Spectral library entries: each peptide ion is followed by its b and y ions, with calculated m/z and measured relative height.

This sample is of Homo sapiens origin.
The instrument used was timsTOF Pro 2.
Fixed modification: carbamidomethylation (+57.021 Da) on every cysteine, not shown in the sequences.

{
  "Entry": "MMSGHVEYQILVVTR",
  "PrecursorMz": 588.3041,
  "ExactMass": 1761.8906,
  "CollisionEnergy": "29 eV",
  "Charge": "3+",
  "mass": [276.167, 350.120, 350.739, 375.235, 386.659, 468.191, 474.303, 532.220, 544.201, 587.388, 588.762, 643.269, 645.305, 700.472, 750.912, 772.312, 794.897, 816.432, 828.530, 935.375, 991.594, 1063.434, 1120.636, 1176.518, 1219.704],
  "abundance": [22, 9, 25, 27, 11, 36, 36, 31, 20, 100, 34, 15, 9, 22, 18, 23, 16, 22, 4, 16, 19, 5, 6, 10, 9],
  "ann": ["y2", "b3", "y6^2+", "y3", "b7^2+", "b8^2+", "y4", "b9^2+", "b5", "y5", "b10^2+", "b6", "b11^2+", "y6", "y13^2+", "b7", "b14^2+", "y14^2+", "y7", "b8", "y8", "b9", "y9", "b10", "y10"]
}

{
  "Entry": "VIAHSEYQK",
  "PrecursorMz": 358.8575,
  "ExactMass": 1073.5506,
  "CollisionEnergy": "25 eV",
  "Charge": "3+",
  "mass": [396.188, 421.256, 438.235, 567.277, 654.309, 791.368],
  "abundance": [100, 85, 31, 57, 31, 15],
  "ann": ["y6^2+", "b4", "y3", "y4", "y5", "y6"]
}

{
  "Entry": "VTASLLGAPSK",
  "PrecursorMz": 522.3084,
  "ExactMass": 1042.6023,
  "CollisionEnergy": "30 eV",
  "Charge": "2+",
  "mass": [331.198, 359.193, 402.235, 459.256, 572.340, 685.424, 772.456, 843.493, 944.541],
  "abundance": [64, 57, 14, 25, 25, 13, 76, 13, 100],
  "ann": ["y3", "b4", "y4", "y5", "y6", "y7", "y8", "y9", "y10"]
}

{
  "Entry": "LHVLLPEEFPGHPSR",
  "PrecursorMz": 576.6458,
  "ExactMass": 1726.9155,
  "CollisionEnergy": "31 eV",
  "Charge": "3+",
  "mass": [251.150, 262.151, 325.672, 337.223, 350.219, 359.204, 399.206, 463.303, 496.263, 528.249, 553.284, 576.387, 576.775, 633.317, 650.337, 673.440, 685.367, 739.394, 797.405, 802.482, 926.448, 931.525, 1055.490, 1152.543],
  "abundance": [7, 38, 34, 31, 26, 24, 29, 41, 24, 23, 20, 23, 53, 35, 100, 6, 24, 21, 6, 6, 50, 28, 27, 30],
  "ann": ["b2", "y2", "y6^2+", "b6^2+", "b3", "y3", "y7^2+", "b4", "y4", "y9^2+", "y5", "b5", "y10^2+", "y11^2+", "y6", "b6", "b12^2+", "y13^2+", "y7", "b7", "y8", "b8", "y9", "y10"]
}

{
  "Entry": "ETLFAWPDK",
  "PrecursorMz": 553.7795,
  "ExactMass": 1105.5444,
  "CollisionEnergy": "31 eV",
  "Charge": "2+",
  "mass": [231.098, 262.140, 344.182, 359.193, 545.272, 562.287, 616.309, 748.366, 763.377, 876.461, 977.509],
  "abundance": [18, 28, 9, 100, 23, 16, 40, 20, 39, 17, 4],
  "ann": ["b2", "y2", "b3", "y3", "y4", "b5", "y5", "b6", "y6", "y7", "y8"]
}

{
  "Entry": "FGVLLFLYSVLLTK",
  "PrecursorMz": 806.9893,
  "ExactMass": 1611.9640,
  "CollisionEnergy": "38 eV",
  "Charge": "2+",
  "mass": [304.166, 417.250, 530.334, 677.402, 823.492, 936.576, 1083.645, 1196.729, 1309.813],
  "abundance": [76, 92, 65, 92, 45, 49, 63, 20, 100],
  "ann": ["b3", "b4", "b5", "b6", "y7", "y8", "y9", "y10", "y11"]
}

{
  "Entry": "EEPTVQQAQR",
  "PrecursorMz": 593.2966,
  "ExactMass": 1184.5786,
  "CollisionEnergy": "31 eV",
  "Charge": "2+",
  "mass": [259.092, 502.273, 630.332, 729.400, 830.448],
  "abundance": [48, 60, 100, 98, 98],
  "ann": ["b2", "y4", "y5", "y6", "y7"]
}

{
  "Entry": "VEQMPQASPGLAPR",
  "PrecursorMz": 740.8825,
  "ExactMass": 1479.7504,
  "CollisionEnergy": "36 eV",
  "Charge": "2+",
  "mass": [229.118, 343.209, 357.177, 488.217, 513.314, 585.270, 610.367, 697.399, 768.436, 784.366, 871.398, 896.495, 993.548, 1124.588, 1252.647],
  "abundance": [19, 22, 100, 44, 21, 15, 27, 9, 19, 7, 9, 4, 33, 9, 4],
  "ann": ["b2", "y3", "b3", "b4", "y5", "b5", "y6", "y7", "y8", "b7", "b8", "y9", "y10", "y11", "y12"]
}

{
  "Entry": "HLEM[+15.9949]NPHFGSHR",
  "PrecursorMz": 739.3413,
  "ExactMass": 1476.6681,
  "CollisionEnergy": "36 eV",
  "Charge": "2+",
  "mass": [251.150, 380.193, 456.231, 527.228, 603.300, 641.271, 740.359, 837.411, 1098.490, 1303.564],
  "abundance": [80, 100, 87, 67, 64, 18, 82, 69, 82, 18],
  "ann": ["b2", "b3", "y4", "b4", "y5", "b5", "y6", "y7", "y9", "b11"]
}

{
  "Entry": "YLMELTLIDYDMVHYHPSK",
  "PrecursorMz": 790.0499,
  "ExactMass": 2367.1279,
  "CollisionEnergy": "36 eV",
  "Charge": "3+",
  "mass": [277.155, 331.198, 384.693, 408.195, 434.227, 468.257, 537.238, 631.320, 638.793, 696.306, 751.370, 752.848, 768.379, 809.390, 859.914, 867.447, 869.415, 916.456, 977.538, 980.977, 998.488, 1046.498, 1111.518, 1113.515, 1276.578, 1391.605, 1504.689],
  "abundance": [100, 92, 69, 24, 26, 67, 44, 26, 61, 78, 51, 43, 40, 63, 62, 51, 58, 62, 70, 26, 62, 58, 43, 47, 22, 11, 26],
  "ann": ["b2", "y3", "y6^2+", "b3", "y7^2+", "y4", "b4", "y5", "y10^2+", "y11^2+", "b6", "y12^2+", "y6", "y13^2+", "y14^2+", "y7", "b14^2+", "y15^2+", "b8", "y16^2+", "y8", "y17^2+", "b18^2+", "y9", "y10", "y11", "y12"]
}

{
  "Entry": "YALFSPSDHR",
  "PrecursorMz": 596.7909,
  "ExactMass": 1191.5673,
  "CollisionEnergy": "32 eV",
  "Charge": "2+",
  "mass": [235.108, 312.178, 348.192, 495.260, 514.237, 582.292, 611.290, 698.322, 845.390, 958.474, 1029.511],
  "abundance": [21, 48, 35, 20, 36, 14, 44, 100, 40, 22, 18],
  "ann": ["b2", "y2", "b3", "b4", "y4", "b5", "y5", "y6", "y7", "y8", "y9"]
}